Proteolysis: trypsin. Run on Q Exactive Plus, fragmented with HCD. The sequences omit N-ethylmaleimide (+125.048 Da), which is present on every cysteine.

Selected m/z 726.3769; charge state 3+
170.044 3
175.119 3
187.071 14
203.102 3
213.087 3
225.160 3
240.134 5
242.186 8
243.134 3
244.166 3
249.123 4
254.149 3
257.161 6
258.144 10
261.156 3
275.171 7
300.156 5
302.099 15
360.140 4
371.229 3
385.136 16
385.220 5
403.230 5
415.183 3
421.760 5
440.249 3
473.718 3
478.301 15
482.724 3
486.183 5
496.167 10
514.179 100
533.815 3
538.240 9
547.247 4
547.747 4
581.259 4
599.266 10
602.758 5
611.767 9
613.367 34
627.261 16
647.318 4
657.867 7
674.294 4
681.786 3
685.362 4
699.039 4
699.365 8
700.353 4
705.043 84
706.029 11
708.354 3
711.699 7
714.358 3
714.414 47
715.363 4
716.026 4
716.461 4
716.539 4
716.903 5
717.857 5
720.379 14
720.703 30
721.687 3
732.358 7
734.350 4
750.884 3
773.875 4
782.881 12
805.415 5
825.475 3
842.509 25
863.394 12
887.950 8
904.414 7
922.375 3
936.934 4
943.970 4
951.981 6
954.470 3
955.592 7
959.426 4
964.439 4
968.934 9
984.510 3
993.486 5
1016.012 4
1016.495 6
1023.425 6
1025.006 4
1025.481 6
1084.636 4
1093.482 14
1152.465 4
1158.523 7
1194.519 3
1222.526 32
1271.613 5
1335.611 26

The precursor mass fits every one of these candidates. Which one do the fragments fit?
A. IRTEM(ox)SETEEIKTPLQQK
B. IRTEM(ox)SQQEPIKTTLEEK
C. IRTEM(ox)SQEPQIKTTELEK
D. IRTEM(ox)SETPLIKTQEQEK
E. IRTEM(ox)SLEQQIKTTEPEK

The answer is A, IRTEM(ox)SETEEIKTPLQQK. Matched b and y ions per candidate: 26 for A, 6 for B, 5 for C, 8 for D and 4 for E.

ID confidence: 0.99
Peak assignments: int. IK (242.186), int. EI (243.134), y2-H2O (257.161), y2-NH3 (258.144), y2 (275.171), int. ETE (360.140), int. EIK (371.229), y3-H2O (385.220), y3 (403.230), y7^2+ (421.760), int. TPLQ (440.249), b8-H2O^2+ (473.718), y8^2+ (478.301), b8^2+ (482.724), y9-H2O^2+ (533.815), b9-H2O^2+ (538.240), b9^2+ (547.247), b9^2+ M+1 (547.747), b10-H2O^2+ (602.758), b10^2+ (611.767), y5 (613.367), b5 (647.318), y11^2+ (657.867), precursor-CH4SO^3+ (705.043), y6 (714.414), precursor-H2O^3+ (720.379), precursor-NH3^3+ (720.703), b12^2+ (732.358), b6 (734.350), b13-H2O^2+ (773.875), b13^2+ (782.881), y7 (842.509), b7 (863.394), b15^2+ (887.950), b16^2+ (951.981), y16^2+ (954.470), y8 (955.592), b8 (964.439), b17^2+ (1016.012), y9 (1084.636), b9 (1093.482), b10-CH4SO (1158.523), b10 (1222.526), b11-CH4SO (1271.613), b11 (1335.611)